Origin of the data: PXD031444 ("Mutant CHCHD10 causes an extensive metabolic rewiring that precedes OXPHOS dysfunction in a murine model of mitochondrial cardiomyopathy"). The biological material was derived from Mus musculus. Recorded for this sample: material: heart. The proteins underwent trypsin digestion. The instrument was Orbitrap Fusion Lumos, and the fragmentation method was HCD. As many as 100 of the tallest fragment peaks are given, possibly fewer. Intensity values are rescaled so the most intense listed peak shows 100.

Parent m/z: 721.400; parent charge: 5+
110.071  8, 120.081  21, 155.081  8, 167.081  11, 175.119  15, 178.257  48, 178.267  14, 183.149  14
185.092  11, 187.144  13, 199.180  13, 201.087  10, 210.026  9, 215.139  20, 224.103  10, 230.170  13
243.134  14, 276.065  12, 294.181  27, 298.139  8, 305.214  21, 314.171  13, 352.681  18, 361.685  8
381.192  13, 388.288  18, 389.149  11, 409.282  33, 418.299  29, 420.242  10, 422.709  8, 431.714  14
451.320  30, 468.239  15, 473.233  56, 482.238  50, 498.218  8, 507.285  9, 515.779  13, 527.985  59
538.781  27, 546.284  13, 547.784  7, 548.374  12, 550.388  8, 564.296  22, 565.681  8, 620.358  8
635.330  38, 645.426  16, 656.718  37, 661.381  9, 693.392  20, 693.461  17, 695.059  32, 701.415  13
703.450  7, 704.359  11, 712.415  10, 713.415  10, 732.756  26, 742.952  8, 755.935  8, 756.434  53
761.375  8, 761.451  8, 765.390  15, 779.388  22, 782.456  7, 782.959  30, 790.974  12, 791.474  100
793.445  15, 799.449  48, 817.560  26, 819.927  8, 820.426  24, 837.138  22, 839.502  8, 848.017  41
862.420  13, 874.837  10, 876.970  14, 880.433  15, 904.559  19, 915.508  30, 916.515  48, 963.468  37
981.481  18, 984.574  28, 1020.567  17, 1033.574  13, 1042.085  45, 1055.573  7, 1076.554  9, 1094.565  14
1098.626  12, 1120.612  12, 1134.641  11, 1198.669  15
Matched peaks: 175.119 [y1]; 817.560 [y4]; 409.282 [y4++]; 742.952 [y10++]; 791.474 [y11++]; 527.985 [y11+++]; 848.017 [y12++]; 565.681 [y12+++]; 904.559 [y13++]; 984.574 [y14++]; 656.718 [y14+++]; 1042.085 [y15++]; 695.059 [y15+++]; 1098.626 [y16++]; 732.756 [y16+++]; 756.434 [y17+++]; 1198.669 [y18++]; 799.449 [y18+++]; 837.138 [y19+++]; 874.837 [y20+++]; 420.242 [b1]; 564.296 [b3]; 635.330 [b4]; 779.388 [b6]; 880.433 [b7]; 981.481 [b8]; 1094.565 [b9]; 782.959 [y11-NH3++]; 839.502 [y12-NH3++]; 1033.574 [y15-NH3++]; 546.284 [b3-H2O]; 704.359 [b5-H2O]; 761.375 [b6-H2O]; 862.420 [b7-H2O]; 963.468 [b8-H2O]; 1076.554 [b9-H2O]; 187.144 [internal TL-CO]; 201.087 [internal EA]; 215.139 [internal TL]; 243.134 [internal LE]; 276.065 [internal DC(cam)]; 314.171 [internal LEA]; 389.149 [internal LDC(cam)]; 305.214 [cleaved tag]
ID: (tmtpro)-DGSASGTTLLEALDC(cam)ILPPTRPTDK(tmtpro)PLR - 99%
Mods: a TMTpro tag on the N-terminus, carbamidomethylation on C15 and a TMTpro tag on K25 | Molecular formula: C144[13C]14H266N38[15N]4O50S | Matched intensity: 53% | Bond coverage: 18 of 27 | Protein: Elongation factor 1-alpha 1 (Eef1a1, P10126) | Protein's organism: Mus musculus | Precursor neutral mass: 3601.964 Da | Residues whose order the peaks leave open: G2-S3, S5-G6, P19-D24, K25-L27